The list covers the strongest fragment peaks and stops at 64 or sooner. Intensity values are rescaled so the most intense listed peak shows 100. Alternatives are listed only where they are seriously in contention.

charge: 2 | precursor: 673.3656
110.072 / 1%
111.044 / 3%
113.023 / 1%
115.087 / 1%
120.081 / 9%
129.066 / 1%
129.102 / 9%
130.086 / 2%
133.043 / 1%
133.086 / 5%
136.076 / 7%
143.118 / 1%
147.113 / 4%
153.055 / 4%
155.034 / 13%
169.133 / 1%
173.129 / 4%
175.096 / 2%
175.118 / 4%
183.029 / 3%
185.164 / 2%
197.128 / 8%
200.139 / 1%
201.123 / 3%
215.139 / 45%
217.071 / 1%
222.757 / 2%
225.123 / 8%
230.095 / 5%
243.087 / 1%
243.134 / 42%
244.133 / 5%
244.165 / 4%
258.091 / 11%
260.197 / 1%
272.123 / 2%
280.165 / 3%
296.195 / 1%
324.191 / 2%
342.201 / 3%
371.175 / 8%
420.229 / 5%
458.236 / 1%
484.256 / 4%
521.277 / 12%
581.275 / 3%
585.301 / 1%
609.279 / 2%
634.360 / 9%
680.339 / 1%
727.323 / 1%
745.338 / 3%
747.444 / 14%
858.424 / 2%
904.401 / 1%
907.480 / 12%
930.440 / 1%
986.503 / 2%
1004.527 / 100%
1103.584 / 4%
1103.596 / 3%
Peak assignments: 147.113 [y1] | 260.197 [y2] | 420.229 [y3] | 521.277 [y4] | 634.360 [y5] | 747.444 [y6] | 907.480 [y7] | 1004.527 [y8] | 1103.596 [y9] | 243.134 [b2] | 342.201 [b3] | 129.102 [y1-H2O] | 130.086 [y1-NH3] | 225.123 [b2-H2O] | 324.191 [b3-H2O] | 581.275 [b5-H2O] | 215.139 [a2] | 169.133 [int. VP-CO] | 197.128 [int. VP] | 230.095 [int. PC(+57.02)-CO] | 258.091 [int. PC(+57.02)] | 371.175 [int. PC(+57.02)L] | 484.256 [int. PC(+57.02)LL] | 745.338 [int. PC(+57.02)LLTC(+57.02)] | 133.043 [Imm-C(cam)]
Peptide candidates:
1. EIVPC(+57.02)LLTC(+57.02)LK, 0.99
PTMs: carbamidomethylation on C5 and carbamidomethylation on C9
Error: +1.6 ppm
Matched intensity: 75%
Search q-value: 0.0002
Precursor neutral mass: 1344.717 Da
Cleavage: one end was not made by the enzyme

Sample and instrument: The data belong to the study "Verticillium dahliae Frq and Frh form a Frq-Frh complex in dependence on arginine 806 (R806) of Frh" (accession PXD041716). The sample analysed here came from Verticillium dahliae JR2. Experimental condition: strain: JR2; material: mycelium; medium: simulated xylem medium; time: 2 days; extract: GFP pull-down eluate. Enzymatic digestion was performed using trypsin. The instrument was Q Exactive HF. Fragments with a clear isotope pattern were recalculated as singly charged ions.